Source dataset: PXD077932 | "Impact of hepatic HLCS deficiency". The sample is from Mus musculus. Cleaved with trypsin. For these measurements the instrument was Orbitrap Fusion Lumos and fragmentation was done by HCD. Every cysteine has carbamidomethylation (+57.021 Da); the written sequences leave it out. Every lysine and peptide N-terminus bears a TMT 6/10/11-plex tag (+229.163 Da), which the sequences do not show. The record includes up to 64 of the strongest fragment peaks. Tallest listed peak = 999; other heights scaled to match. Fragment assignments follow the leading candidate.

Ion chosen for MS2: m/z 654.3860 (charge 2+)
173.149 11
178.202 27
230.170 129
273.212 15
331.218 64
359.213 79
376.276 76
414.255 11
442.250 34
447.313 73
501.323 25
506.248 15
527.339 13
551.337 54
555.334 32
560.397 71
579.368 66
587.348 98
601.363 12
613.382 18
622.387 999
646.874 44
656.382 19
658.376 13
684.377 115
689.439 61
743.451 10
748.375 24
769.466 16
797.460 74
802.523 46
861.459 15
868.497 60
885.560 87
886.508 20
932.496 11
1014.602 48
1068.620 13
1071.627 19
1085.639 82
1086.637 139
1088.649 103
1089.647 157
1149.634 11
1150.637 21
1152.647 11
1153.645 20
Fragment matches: {"230.170": "tag ion", "331.218": "a1+", "359.213": "b1+", "376.276": "y1+", "442.250": "b2-CH4SO+", "447.313": "y2+", "506.248": "b2+", "555.334": "b3-CH4SO+", "560.397": "y3+", "622.387": "parent-CH4SO++", "684.377": "b4-CH4SO+", "689.439": "y4+", "748.375": "b4+", "797.460": "b5-CH4SO+", "802.523": "y5+", "861.459": "b5+", "868.497": "b6-CH4SO+", "885.560": "y6-CH4SO+", "932.496": "b6+"}
Top hit: EM[+15.9949]LELAK
Conf.: 99%
Modifications: oxidation on M2
Elemental formula: C52[13C]8H104N10[15N]2O17S
Theoretical neutral mass: 1306.7572 Da
Precursor error: +0.2 ppm
Bond coverage: 6 of 6
From protein: 26S proteasome non-ATPase regulatory subunit 14 (Psmd14, O35593)
Measured neutral mass: 1306.757 Da
Order not fixed by the main ion series: none